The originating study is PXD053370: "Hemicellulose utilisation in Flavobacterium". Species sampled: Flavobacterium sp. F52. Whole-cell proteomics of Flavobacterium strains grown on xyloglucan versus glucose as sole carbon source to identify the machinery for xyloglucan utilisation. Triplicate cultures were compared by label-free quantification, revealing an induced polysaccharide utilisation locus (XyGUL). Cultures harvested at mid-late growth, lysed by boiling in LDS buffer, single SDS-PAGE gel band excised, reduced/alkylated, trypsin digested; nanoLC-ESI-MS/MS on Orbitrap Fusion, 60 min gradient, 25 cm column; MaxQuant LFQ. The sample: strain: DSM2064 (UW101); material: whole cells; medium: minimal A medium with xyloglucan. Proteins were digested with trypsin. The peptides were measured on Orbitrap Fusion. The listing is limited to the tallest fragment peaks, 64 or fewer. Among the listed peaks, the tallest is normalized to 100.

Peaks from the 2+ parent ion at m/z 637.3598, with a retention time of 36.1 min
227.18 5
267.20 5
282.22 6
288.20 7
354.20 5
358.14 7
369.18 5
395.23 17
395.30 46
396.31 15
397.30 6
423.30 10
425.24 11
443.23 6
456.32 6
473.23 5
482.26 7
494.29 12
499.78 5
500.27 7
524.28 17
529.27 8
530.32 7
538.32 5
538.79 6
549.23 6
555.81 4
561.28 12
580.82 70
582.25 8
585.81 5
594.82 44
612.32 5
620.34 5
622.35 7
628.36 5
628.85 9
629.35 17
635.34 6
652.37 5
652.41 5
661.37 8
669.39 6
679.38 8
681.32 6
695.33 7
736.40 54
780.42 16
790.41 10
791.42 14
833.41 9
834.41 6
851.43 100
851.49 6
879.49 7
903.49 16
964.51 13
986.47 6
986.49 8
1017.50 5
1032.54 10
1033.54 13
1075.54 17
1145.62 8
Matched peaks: -
Call: no peptide assigned
Measured neutral mass: 1272.705 Da